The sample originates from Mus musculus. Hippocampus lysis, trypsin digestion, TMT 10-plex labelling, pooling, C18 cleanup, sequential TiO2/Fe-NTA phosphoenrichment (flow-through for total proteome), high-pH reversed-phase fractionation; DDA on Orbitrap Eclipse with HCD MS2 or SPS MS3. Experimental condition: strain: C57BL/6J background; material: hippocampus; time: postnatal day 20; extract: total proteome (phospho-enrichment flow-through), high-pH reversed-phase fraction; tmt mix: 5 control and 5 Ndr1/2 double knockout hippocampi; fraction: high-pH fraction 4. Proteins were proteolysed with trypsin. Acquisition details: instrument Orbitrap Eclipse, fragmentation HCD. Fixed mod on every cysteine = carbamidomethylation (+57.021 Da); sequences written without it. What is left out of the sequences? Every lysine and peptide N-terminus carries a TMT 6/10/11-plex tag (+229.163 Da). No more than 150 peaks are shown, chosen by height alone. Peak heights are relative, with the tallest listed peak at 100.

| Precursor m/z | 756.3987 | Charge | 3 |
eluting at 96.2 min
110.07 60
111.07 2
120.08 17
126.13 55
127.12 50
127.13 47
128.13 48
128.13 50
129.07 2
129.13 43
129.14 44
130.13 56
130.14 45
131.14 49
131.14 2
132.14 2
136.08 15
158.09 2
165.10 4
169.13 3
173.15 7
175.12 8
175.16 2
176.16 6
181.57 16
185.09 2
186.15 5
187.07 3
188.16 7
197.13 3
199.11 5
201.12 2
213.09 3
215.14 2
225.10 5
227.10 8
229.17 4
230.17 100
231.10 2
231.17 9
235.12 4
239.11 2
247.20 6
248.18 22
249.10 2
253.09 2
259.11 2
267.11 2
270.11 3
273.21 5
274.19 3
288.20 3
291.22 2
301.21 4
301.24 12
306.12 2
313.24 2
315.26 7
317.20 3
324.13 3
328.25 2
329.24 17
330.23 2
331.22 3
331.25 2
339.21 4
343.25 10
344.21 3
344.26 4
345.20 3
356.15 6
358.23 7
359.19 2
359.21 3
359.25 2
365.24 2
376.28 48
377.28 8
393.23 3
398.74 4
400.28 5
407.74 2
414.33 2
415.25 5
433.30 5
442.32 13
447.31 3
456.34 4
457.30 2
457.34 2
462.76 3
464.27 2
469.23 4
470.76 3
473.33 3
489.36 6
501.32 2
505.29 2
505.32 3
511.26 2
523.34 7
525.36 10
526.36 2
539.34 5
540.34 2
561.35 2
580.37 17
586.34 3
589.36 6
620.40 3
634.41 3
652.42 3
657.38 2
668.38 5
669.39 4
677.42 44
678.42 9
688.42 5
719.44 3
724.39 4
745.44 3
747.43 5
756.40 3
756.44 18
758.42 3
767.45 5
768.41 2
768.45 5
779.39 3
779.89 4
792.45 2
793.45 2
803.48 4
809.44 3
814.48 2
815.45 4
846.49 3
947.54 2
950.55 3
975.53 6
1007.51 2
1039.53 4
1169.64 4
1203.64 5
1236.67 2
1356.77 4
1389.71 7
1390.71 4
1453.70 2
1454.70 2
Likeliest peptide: VLM(+15.99)YGTELDADHPGFK
Est. probability: 99%
Mods: oxidation on M3
Molecular formula: C97[13C]8H161N21[15N]2O30S
Calculated monoisotopic mass: 2266.1710 Da
Precursor error: +1.5 ppm
Share of listed intensity explained: 70%
Source protein: Tryptophan 5-hydroxylase 2 (Tph2, Q8CGV2)
Position in protein: 166-181
Measured neutral mass: 2266.174 Da
Stretches of unproven order: Y4-G5, T6-E7, L8-D11
Ions assigned:
- 110.07: imm(H)
- 111.07: imm(H) isotope
- 120.08: imm(F)
- 126.13: reporter ion
- 127.12: reporter ion
- 127.13: reporter ion
- 128.13: reporter ion
- 128.13: reporter ion
- 129.13: reporter ion
- 129.14: reporter ion
- 130.13: reporter ion
- 130.14: reporter ion
- 131.14: reporter ion
- 131.14: reporter ion
- 132.14: reporter ion isotope
- 136.08: imm(Y)
- 230.17: intact tag
- 231.17: intact tag isotope
- 301.24: a1
- 324.13: int(ADH)
- 329.24: b1
- 339.21: y4²⁺
- 359.25: y1-NH3
- 376.28: y1
- 377.28: y1 isotope
- 407.74: y5²⁺
- 414.33: a2
- 442.32: b2
- 523.34: y2
- 525.36: b3-CH4SO
- 526.36: b3-CH4SO isotope
- 580.37: y3
- 589.36: b3
- 677.42: y4
- 678.42: y4 isotope
- 688.42: b4-CH4SO
- 745.44: b5-CH4SO
- 756.40: parent³⁺
- 809.44: b5
- 814.48: y5
- 846.49: b6-CH4SO
- 975.53: b7-CH4SO
- 1039.53: b7
- 1203.64: b9-CH4SO
- 1389.71: b11-CH4SO
- 1390.71: b11-CH4SO isotope
- 1453.70: b11
- 1454.70: b11 isotope